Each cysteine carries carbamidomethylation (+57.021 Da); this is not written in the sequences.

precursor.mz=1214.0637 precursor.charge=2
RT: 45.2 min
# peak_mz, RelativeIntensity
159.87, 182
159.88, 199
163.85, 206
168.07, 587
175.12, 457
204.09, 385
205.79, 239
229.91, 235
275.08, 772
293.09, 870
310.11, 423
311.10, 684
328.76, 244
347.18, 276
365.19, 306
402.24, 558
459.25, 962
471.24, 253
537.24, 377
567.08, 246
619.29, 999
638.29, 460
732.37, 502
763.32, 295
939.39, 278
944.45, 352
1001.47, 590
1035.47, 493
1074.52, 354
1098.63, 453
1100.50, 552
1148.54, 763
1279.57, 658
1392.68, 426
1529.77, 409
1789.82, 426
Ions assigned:
m/z 619.29: y6
m/z 459.25: y5
m/z 1148.54: b10
m/z 1279.57: b11
m/z 1001.47: y10
m/z 402.24: y4
m/z 1100.50: y20^2
m/z 732.37: y7
m/z 1035.47: b9
m/z 638.29: b6
m/z 1789.82: y16
m/z 1392.68: y13
m/z 310.11: int. HGD
m/z 537.24: b5
m/z 944.45: y9
m/z 365.19: b3
m/z 347.18: b3-H2O
First choice: NIHGDTPYHIMFGPDICGPGTK (almost certain)
Chemical formula: C107H159N29O32S2 | Calculated monoisotopic mass: 2426.1147 Da | Neutral mass: 2426.113 Da | Residues the ladder does not order: N1-I2, G4-D5, P7-H9, P14-D15, P19-K22

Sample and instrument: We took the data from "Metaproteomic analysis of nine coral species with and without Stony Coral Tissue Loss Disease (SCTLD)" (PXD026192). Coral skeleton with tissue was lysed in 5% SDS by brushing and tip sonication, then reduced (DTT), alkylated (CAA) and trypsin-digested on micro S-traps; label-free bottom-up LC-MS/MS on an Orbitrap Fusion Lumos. Conditions of this sample: organism: Meandrina meandrites; material: coral nubbin (tissue with skeleton). Digested with trypsin. The data come from Orbitrap Fusion Lumos.